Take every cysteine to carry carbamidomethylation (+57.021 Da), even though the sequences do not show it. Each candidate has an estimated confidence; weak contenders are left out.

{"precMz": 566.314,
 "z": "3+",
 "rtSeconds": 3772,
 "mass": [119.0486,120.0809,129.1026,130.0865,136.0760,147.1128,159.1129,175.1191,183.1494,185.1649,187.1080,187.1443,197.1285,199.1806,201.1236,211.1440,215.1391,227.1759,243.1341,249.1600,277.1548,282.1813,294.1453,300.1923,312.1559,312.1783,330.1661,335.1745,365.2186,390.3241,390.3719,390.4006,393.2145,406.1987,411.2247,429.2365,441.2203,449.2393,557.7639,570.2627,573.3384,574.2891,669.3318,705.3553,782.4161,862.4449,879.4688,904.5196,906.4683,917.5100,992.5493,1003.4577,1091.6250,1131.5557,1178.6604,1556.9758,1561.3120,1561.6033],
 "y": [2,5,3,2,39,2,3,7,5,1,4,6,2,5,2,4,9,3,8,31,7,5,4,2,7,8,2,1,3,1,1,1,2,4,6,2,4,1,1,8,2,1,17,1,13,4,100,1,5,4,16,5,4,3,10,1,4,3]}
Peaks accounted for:
y_1	175.1191
y_2	312.1783
y_3	441.2203
y_4	570.2627
y_5	669.3318
y_6	782.4161
y_7	879.4688
y_8	992.5493
y_9	1091.6250
y_10	1178.6604
b_2	277.1548
b_3	406.1987
y_7-NH3	862.4449
a_2	249.1600
int SV-CO	159.1129
int LP-CO	183.1494
int SV	187.1080
int IS	201.1236
int LP	211.1440
int IE-CO	215.1391
int IE	243.1341
int ISV-H2O	282.1813
int ISV	300.1923
int EIS-H2O	312.1559
int EIS	330.1661
int EISV	429.2365
int PLVEEH	705.3553
Y immonium	136.0760
Suggested sequence: YIEISVLPLVEEHR [0.99]
PTMs: none | Molecular formula: C78H125N19O23 | Theoretical neutral mass: 1695.9196 Da | Explained intensity: 80% | Measured neutral mass: 1695.920 Da

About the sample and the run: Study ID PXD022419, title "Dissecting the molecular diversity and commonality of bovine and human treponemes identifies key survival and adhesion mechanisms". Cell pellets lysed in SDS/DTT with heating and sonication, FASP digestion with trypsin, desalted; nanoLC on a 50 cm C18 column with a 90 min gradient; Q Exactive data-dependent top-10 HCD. Recorded for this sample: organism: Treponema phagedenis; material: cell pellet. The protease here was trypsin. The instrument was Q Exactive.